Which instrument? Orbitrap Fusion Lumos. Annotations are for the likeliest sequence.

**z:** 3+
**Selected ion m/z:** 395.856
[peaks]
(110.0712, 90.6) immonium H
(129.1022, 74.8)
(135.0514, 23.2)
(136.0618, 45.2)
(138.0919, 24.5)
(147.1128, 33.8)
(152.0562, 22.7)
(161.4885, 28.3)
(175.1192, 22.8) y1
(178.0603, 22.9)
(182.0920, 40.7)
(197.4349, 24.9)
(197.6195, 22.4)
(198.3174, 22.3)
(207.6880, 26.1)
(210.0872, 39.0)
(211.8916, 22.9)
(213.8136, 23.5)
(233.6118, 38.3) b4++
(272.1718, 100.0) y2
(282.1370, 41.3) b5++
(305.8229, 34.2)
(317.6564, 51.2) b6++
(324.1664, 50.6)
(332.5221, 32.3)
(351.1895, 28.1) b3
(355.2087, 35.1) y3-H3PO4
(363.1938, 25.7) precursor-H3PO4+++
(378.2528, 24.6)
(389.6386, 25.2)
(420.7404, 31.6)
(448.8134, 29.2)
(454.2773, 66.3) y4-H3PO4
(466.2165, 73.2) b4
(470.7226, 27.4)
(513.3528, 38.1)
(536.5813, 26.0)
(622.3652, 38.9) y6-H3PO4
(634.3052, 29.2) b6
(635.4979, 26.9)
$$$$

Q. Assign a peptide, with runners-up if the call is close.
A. GRHDPAVT[Phospho]PR (confidence 0.99)

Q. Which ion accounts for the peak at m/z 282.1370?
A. m/z: 282.1370 | Ion: b5++ | Description: the first 5 residues (GRHDP), charge 2+